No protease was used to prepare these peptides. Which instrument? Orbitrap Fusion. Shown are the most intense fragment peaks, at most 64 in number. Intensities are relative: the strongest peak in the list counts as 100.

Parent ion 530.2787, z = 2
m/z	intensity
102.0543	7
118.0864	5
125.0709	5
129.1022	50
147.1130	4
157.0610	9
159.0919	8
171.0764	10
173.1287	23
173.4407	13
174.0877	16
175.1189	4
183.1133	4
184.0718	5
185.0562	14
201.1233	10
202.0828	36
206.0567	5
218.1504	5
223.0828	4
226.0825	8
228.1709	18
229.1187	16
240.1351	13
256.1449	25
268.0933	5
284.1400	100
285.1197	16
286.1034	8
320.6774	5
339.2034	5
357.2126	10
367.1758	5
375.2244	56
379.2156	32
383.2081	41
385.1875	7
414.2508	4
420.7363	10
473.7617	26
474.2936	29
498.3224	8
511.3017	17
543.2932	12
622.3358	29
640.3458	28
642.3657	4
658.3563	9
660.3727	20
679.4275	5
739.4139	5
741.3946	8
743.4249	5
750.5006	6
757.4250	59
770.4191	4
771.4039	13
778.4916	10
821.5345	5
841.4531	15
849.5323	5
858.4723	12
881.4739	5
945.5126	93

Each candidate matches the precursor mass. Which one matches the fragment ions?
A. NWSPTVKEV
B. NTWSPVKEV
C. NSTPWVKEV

The answer is C. For the b and y ions, the match counts are 4 for A, 4 for B and 9 for C.

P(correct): 99%
Interpreted peaks: 102.05 imm E | 118.09 y1 | 159.09 imm W | 174.09 a2 | 184.07 b2-H2O | 185.06 b2-NH3 | 202.08 b2 | 228.17 VK internal | 229.12 y2-H2O | 256.14 PW-CO internal | 284.14 PW internal | 285.12 b3-H2O | 286.10 b3-NH3 | 357.21 y3-H2O | 367.18 TPW-H2O internal | 375.22 y3 | 379.22 y6++ | 383.21 PWV internal | 385.19 TPW internal | 414.25 WVK internal | 420.74 y7-H2O++ | 474.29 y4 | 511.30 PWVK internal | 543.29 WVKE internal | 640.35 PWVKE internal | 642.37 y5-H2O | 660.37 y5 | 739.41 y6-H2O | 757.43 y6 | 841.45 y7-NH3 | 858.47 y7 | 945.51 y8